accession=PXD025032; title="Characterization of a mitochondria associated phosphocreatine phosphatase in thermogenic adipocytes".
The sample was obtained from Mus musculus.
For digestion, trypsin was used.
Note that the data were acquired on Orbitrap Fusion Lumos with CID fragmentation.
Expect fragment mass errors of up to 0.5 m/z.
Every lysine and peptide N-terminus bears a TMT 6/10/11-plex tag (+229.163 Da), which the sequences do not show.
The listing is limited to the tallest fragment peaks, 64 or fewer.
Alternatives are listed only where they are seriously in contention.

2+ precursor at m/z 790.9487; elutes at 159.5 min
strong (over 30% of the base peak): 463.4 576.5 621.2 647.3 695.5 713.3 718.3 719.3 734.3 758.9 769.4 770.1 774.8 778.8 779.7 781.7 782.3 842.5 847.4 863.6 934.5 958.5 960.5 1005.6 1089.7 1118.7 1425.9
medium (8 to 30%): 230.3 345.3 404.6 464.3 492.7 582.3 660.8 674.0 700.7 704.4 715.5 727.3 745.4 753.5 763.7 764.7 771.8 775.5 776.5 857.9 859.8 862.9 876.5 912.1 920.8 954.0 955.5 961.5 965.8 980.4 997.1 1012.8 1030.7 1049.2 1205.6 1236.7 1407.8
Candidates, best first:
1. DFQ[Deamidated]IEAAISK (0.99)
PTMs: deamidation on Q3; Bond coverage: 9 of 9; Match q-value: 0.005; Organism: Mus musculus; Residues the ladder does not order: none
Marked peaks: y2+ = 463.4, y3+ = 576.5, y4+ = 647.3, y5+ = 718.3, y6+ = 847.4, y7+ = 960.5, y8+ = 1089.7, y9+ = 1236.7, b1+ = 345.3, b3+ = 621.2, b4+ = 734.3, b5+ = 863.6, b6+ = 934.5, b7+ = 1005.6, b8+ = 1118.7, b9+ = 1205.6, p-H2O++ = 781.7, y7+ iso1 = 961.5